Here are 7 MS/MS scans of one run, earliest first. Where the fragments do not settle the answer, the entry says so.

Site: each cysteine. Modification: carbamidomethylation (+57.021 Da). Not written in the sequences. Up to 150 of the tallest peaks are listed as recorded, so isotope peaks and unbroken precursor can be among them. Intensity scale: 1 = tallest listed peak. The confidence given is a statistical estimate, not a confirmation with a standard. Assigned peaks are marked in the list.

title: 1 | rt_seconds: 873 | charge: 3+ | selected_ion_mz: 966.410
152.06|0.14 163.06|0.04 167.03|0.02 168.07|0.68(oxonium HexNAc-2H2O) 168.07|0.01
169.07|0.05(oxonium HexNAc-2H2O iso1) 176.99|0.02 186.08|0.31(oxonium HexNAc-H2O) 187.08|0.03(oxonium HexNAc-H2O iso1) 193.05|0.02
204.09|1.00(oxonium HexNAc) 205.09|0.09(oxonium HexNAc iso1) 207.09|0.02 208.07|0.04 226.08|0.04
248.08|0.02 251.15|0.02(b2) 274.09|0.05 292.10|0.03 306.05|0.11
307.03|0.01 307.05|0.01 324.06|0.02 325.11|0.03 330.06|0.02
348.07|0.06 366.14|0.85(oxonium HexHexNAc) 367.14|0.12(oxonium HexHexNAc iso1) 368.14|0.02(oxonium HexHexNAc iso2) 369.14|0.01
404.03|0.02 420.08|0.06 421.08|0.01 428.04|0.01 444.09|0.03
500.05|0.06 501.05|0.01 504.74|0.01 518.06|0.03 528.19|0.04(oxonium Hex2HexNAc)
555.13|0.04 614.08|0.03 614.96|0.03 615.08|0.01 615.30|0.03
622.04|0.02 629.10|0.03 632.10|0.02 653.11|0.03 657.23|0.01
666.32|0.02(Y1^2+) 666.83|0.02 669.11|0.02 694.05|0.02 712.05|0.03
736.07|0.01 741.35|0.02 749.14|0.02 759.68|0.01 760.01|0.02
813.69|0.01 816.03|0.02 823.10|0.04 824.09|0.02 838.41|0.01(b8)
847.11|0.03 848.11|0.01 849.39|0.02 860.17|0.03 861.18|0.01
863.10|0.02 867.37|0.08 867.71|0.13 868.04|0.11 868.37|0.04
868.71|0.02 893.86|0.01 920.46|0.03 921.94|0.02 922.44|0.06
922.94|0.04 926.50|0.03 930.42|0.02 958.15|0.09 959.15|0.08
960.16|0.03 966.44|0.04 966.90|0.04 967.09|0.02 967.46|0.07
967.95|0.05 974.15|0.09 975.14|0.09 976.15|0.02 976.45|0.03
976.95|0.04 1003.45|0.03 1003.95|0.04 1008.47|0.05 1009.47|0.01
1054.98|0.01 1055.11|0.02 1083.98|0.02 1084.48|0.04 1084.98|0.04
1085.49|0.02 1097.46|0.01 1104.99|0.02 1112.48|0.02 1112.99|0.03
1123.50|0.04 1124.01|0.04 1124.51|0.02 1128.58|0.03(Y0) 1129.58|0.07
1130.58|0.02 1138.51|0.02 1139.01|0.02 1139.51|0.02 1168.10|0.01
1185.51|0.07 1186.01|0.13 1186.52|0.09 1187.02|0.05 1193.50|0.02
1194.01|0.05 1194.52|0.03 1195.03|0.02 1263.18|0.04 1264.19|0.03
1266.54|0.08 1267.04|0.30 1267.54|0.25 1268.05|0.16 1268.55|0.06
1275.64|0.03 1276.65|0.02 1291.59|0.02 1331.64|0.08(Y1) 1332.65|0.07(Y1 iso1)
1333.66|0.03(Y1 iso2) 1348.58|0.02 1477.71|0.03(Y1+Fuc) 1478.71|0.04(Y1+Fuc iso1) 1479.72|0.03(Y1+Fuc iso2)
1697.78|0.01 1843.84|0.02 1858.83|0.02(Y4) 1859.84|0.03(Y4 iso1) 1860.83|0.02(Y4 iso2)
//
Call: IHNVTASDSGK, glycosylated (about 1769 Da of glycan, composition uncertain)
Confidence: 0.90
Measured neutral mass: 2896.208 Da

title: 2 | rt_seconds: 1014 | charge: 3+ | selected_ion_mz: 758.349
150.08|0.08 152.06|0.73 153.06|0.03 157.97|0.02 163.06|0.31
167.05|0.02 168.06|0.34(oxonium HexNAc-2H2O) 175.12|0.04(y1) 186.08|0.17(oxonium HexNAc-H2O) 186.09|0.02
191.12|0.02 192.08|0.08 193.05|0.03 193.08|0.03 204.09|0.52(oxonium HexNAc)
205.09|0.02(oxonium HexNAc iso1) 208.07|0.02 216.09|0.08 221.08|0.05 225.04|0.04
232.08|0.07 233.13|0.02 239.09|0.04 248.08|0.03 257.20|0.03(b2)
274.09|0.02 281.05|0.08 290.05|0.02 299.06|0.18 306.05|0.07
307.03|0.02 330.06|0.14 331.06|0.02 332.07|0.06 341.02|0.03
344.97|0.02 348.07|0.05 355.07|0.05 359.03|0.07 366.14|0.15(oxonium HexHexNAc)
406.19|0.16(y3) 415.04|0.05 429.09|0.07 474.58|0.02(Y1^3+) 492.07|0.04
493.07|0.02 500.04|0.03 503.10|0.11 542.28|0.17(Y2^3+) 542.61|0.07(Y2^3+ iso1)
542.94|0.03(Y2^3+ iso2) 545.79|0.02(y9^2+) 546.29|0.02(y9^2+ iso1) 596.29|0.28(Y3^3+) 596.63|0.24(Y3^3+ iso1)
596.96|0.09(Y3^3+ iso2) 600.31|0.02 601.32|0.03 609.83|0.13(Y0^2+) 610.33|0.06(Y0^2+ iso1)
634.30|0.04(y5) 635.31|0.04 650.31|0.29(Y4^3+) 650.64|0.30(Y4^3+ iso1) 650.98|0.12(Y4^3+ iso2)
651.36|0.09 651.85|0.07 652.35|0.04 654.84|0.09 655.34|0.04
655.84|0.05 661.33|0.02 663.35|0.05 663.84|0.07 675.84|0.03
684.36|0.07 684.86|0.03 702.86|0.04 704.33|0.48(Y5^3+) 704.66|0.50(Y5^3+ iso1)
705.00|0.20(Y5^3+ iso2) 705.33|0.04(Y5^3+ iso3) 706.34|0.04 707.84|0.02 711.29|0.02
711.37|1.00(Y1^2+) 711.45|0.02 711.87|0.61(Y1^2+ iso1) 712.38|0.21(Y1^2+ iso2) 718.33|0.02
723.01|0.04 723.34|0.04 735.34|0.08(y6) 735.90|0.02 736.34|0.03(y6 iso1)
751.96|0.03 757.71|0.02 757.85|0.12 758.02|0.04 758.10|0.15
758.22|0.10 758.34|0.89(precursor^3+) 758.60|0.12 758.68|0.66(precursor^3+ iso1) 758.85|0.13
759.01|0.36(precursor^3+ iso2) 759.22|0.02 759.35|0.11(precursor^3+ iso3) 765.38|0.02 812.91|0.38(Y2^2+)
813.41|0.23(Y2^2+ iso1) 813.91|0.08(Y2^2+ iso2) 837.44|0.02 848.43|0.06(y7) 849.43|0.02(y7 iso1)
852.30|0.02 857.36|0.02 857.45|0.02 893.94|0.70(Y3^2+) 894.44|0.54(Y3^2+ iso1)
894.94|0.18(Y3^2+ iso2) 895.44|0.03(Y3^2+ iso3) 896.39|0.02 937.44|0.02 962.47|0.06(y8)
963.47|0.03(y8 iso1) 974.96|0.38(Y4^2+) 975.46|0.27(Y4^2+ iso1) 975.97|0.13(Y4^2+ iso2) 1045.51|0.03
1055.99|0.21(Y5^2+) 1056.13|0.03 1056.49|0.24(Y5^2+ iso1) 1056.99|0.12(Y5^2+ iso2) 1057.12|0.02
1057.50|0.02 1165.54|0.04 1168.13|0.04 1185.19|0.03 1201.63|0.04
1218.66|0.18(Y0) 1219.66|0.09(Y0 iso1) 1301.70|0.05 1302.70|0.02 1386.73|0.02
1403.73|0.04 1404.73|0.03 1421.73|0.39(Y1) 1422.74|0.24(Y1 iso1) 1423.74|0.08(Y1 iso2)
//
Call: KKN[+1054.3700]ITLDCAR
Confidence: 0.90
Share of listed intensity explained: 72%
Backbone bonds with an ion: 7 of 9
Measured neutral mass: 2272.025 Da
Order not shown by the fragments: L6-D7, C8-A9

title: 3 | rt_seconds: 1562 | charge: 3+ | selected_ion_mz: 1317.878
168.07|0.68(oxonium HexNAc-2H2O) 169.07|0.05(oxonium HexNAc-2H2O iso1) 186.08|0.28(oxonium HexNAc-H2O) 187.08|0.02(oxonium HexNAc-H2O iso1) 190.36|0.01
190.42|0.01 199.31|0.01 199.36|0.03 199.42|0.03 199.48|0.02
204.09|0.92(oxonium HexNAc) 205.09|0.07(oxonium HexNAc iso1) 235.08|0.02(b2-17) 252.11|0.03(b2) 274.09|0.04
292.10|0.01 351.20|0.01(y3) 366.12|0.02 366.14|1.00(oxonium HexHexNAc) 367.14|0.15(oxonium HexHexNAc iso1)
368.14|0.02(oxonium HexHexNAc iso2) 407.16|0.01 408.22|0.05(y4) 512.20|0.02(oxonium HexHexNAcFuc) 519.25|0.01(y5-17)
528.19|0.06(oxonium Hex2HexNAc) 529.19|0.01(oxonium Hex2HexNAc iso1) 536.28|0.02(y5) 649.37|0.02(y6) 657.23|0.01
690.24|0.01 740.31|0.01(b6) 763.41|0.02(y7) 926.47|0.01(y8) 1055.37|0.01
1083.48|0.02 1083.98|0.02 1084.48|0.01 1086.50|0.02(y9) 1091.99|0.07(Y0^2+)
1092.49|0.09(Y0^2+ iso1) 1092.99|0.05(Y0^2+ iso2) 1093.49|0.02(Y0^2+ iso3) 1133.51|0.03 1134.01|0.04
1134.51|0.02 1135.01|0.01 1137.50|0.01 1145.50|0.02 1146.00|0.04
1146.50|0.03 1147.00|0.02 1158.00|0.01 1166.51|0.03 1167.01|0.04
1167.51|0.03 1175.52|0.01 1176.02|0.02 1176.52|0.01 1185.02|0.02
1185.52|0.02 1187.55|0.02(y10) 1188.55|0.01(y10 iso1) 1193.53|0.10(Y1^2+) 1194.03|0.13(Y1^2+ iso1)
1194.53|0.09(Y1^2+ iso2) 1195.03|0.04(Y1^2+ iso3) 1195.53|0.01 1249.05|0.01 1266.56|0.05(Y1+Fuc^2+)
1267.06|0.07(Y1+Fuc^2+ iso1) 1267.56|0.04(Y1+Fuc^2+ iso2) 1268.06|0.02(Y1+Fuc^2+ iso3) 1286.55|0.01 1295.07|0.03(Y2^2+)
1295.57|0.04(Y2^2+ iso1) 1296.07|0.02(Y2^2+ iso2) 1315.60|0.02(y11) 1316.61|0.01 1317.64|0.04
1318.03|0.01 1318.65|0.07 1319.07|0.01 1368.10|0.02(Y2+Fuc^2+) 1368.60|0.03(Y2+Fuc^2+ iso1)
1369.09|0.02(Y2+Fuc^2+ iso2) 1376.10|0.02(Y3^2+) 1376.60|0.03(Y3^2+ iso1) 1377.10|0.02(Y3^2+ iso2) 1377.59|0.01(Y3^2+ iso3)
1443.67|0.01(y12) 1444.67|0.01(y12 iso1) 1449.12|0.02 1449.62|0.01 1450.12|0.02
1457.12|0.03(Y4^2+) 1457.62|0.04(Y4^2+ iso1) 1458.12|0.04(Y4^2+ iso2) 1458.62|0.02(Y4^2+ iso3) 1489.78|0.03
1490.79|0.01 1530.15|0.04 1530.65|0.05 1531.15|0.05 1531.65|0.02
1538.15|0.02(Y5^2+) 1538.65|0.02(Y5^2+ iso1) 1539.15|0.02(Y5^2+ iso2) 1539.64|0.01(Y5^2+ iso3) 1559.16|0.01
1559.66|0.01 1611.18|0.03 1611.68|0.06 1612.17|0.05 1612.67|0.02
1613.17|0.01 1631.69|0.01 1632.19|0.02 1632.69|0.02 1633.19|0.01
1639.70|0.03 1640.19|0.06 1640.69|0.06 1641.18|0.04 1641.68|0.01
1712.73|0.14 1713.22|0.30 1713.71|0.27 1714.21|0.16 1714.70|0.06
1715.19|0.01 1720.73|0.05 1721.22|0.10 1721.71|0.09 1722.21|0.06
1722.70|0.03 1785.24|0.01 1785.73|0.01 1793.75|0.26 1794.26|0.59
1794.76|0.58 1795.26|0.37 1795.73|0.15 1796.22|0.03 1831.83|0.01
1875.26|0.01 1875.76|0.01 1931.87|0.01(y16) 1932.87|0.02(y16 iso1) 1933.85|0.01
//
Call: NHTCNLQQTCYNLQGGFK carrying about 1769 Da of N-glycan of unsettled composition
Confidence: 0.90
Measured neutral mass: 3950.612 Da

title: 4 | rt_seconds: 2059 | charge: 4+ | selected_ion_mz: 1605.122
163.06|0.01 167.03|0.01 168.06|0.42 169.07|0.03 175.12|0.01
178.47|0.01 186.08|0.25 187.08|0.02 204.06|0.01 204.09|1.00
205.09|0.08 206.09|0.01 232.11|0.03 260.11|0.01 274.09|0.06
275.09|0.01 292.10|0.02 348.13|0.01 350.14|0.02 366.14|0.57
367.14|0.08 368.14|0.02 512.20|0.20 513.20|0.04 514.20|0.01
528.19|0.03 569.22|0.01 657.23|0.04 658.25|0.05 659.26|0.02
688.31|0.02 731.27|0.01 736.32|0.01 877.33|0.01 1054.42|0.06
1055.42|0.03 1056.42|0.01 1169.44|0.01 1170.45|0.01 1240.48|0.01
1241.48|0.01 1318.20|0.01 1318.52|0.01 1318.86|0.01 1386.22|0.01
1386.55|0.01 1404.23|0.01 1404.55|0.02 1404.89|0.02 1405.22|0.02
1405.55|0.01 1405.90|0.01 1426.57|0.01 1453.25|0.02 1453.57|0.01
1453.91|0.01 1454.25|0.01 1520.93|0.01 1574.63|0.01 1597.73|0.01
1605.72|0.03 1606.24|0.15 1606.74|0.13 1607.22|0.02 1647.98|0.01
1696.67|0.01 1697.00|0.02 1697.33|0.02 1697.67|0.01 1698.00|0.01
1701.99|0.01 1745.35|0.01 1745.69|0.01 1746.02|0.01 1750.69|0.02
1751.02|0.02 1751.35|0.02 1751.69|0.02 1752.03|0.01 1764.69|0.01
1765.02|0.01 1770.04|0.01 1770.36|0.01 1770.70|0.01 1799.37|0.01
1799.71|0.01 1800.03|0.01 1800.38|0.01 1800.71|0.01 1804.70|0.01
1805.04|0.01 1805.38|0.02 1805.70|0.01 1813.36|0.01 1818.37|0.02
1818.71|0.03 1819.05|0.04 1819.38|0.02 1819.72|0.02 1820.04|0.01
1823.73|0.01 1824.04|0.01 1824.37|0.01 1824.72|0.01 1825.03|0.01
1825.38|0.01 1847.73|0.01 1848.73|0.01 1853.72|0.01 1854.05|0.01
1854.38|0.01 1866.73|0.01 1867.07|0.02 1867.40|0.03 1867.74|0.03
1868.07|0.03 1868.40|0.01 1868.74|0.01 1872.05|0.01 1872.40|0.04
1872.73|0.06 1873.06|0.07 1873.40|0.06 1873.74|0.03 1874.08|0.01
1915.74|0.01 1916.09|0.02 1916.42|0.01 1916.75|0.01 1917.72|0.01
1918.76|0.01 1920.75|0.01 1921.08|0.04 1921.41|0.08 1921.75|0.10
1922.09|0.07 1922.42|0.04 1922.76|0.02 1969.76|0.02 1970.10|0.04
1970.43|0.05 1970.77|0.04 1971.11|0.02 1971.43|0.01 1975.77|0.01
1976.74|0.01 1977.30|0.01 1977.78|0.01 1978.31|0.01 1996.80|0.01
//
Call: no confident match
Measured neutral mass: 6416.459 Da

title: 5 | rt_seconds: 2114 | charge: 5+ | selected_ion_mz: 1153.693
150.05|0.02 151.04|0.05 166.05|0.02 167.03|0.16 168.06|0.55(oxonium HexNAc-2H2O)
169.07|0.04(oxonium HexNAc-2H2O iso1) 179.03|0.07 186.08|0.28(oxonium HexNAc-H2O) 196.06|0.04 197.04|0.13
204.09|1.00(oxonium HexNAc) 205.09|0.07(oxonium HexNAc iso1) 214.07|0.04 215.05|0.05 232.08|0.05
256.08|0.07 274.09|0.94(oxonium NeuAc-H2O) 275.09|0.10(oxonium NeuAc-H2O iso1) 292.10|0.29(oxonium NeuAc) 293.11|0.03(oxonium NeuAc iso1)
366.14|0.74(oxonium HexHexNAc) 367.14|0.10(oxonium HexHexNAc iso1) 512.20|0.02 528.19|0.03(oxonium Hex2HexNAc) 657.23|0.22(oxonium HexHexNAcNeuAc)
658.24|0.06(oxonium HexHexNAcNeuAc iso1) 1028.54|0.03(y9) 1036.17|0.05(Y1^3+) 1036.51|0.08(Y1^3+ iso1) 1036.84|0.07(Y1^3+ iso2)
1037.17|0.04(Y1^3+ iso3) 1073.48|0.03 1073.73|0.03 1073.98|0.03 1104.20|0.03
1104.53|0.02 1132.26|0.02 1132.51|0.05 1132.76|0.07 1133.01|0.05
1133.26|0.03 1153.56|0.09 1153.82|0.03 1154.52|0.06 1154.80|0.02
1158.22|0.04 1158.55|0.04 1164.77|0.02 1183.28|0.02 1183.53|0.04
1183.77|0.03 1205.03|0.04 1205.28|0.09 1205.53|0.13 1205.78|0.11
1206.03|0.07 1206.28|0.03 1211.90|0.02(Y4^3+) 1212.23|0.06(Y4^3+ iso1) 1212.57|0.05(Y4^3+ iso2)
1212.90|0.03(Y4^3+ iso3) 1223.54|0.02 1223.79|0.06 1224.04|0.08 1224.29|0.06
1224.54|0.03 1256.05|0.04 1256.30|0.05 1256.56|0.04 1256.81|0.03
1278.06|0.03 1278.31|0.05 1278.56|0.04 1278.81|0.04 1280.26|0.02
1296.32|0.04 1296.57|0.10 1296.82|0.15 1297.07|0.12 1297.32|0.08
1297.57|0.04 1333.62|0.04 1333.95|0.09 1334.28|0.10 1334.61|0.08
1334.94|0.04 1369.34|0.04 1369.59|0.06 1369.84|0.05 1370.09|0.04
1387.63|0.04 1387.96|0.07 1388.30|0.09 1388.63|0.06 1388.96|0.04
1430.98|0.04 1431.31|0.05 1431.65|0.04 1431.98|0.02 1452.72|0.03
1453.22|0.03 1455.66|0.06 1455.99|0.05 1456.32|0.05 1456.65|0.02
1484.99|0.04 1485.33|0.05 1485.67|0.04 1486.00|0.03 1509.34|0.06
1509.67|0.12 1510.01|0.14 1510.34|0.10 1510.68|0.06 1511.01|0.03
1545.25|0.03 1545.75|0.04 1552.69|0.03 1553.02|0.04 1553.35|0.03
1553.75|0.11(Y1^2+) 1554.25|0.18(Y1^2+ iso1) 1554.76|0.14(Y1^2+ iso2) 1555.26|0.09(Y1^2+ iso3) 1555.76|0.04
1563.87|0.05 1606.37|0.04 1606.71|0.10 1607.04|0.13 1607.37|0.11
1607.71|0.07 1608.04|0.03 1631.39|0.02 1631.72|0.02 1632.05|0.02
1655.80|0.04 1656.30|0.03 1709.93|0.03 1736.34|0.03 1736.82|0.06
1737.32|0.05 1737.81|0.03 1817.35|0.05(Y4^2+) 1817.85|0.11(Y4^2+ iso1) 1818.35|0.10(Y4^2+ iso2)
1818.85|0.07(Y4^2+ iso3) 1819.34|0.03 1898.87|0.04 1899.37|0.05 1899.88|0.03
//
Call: ELHHLQEQNVSNAFLDKGEFYIGSK plus an N-glycan near 2861 Da; its composition is open
Confidence: 0.90
Measured neutral mass: 5763.429 Da

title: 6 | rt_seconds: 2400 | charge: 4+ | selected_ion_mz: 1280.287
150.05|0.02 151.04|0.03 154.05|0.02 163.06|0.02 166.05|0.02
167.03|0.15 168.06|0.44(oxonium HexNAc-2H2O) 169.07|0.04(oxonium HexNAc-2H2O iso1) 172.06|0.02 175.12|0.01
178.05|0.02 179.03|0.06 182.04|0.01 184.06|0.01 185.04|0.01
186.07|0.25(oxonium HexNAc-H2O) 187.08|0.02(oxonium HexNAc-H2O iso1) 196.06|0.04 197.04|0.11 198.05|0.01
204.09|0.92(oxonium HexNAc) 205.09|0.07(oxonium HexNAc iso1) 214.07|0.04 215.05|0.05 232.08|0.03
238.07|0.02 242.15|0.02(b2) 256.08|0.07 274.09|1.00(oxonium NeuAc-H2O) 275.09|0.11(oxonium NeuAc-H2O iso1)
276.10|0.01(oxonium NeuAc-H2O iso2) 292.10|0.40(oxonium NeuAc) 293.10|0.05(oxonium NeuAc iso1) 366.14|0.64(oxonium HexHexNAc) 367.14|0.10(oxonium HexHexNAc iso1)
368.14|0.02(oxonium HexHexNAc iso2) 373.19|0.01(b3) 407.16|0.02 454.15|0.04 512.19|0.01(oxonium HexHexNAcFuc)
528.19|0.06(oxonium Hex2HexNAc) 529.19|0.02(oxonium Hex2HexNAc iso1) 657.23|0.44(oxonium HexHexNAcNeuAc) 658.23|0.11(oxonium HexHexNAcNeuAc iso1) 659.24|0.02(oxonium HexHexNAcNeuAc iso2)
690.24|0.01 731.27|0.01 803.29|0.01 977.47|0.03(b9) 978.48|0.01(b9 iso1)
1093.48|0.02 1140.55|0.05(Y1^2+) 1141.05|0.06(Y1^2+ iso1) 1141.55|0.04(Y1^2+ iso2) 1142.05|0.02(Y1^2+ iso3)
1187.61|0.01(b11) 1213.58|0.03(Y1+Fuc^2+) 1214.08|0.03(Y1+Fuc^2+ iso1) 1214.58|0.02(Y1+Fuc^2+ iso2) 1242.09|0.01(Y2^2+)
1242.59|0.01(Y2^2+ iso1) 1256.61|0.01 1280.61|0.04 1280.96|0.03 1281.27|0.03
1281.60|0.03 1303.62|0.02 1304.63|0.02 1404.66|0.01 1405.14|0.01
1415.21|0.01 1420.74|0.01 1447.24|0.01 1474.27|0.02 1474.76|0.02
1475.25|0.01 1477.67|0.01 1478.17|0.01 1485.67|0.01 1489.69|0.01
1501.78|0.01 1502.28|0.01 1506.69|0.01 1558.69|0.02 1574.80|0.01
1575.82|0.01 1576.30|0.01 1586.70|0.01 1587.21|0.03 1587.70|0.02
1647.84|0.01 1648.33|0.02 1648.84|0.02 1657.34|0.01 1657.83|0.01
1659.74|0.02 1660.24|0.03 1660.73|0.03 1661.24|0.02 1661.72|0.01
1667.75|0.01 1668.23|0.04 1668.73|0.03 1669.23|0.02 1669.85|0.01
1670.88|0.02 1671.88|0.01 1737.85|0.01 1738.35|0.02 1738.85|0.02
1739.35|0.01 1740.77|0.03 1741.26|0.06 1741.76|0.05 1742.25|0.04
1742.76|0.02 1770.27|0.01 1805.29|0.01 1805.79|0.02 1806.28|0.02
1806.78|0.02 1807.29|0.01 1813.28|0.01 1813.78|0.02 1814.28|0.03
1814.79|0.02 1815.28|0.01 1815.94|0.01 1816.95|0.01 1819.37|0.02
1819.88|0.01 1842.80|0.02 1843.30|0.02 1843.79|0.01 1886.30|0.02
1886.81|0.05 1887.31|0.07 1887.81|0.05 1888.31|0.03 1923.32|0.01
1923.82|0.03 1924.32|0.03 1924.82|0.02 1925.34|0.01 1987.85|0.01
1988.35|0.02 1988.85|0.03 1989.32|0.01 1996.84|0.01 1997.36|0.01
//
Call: IQMLSFAGEPLPQNSSMAR plus an N-glycan near 3041 Da; its composition is open
Confidence: 0.90
Measured neutral mass: 5117.119 Da

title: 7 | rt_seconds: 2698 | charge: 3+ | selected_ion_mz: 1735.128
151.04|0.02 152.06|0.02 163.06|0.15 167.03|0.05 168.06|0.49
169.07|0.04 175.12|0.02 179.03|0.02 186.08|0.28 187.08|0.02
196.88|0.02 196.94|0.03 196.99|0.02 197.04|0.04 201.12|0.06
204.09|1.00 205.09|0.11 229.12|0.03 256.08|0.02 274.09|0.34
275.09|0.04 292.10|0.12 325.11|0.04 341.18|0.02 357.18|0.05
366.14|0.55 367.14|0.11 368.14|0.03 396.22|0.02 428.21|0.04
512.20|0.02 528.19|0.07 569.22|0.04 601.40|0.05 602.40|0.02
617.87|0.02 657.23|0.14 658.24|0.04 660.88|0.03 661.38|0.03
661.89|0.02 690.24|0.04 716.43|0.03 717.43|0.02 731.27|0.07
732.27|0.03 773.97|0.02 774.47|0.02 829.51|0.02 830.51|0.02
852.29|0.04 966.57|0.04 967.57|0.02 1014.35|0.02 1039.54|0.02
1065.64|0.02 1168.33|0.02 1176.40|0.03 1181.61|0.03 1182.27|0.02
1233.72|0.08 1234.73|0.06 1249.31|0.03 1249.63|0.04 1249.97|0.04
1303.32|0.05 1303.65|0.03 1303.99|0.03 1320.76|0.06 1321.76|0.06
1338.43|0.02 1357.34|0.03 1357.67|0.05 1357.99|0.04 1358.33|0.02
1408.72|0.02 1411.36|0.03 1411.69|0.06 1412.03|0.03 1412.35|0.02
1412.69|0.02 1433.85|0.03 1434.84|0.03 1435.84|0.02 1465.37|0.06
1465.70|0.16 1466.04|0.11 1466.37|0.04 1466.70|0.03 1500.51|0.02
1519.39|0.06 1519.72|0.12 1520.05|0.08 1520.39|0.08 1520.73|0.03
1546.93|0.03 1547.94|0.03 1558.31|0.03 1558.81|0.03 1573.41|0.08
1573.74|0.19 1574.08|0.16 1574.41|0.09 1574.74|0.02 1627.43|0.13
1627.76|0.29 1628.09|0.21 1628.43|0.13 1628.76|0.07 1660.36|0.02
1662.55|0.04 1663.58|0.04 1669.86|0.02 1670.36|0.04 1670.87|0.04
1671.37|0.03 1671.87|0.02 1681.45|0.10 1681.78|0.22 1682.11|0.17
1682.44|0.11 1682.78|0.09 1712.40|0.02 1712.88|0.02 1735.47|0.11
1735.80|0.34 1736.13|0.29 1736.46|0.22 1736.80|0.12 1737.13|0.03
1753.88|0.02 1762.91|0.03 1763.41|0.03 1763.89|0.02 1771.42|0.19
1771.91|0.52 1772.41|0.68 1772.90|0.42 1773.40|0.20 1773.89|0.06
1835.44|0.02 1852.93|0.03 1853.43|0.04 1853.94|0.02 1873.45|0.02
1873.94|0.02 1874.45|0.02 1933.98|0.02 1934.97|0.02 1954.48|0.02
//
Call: unassigned
Measured neutral mass: 5202.362 Da

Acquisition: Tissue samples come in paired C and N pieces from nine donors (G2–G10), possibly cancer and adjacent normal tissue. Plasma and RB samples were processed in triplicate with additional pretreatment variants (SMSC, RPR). Digestion was done with trypsin. Fragmentation was done with HCD.